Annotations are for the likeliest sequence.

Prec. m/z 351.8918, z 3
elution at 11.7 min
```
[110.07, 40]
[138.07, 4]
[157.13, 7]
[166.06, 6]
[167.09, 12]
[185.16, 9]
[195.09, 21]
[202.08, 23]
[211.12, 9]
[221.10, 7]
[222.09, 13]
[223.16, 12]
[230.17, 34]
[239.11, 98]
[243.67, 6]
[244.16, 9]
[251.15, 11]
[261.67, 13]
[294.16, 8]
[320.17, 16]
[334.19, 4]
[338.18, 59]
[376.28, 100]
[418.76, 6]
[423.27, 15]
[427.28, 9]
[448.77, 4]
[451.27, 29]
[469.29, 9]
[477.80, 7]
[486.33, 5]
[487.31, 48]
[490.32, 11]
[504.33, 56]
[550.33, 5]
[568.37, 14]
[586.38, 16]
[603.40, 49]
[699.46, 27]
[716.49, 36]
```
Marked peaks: 110.07 is imm. H, 211.12 is int. TH-CO, 221.10 is int. TH-H2O, 230.17 is cleaved tag, 239.11 is int. TH, 244.16 is y2-NH3(2+), 320.17 is b3-H2O, 338.18 is b3, 376.28 is y1, 418.76 is y5-NH3(2+), 427.28 is y5(2+), 451.27 is int. THVI, 469.29 is y6-NH3(2+), 477.80 is y6(2+), 486.33 is y2-H2O, 487.31 is y2-NH3, 504.33 is y2, 550.33 is b5, 699.46 is y4-NH3, 716.49 is y4
ID: VTHVIQK[+229.1629]
Confidence: 65%
Other candidates: VTHIVQK[+229.1629] (30%)
These differ by one swap of neighbours.
Observed mass: 1052.654 Da

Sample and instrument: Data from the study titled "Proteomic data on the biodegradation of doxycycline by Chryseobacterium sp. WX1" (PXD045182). Organism: Chryseobacterium sp. P567. Experimental condition: strain: WX1; material: cells; time: 24 h; medium: doxycycline degradation medium. Digestion protease: trypsin. Spectra were recorded on Orbitrap Exploris 480 using HCD fragmentation.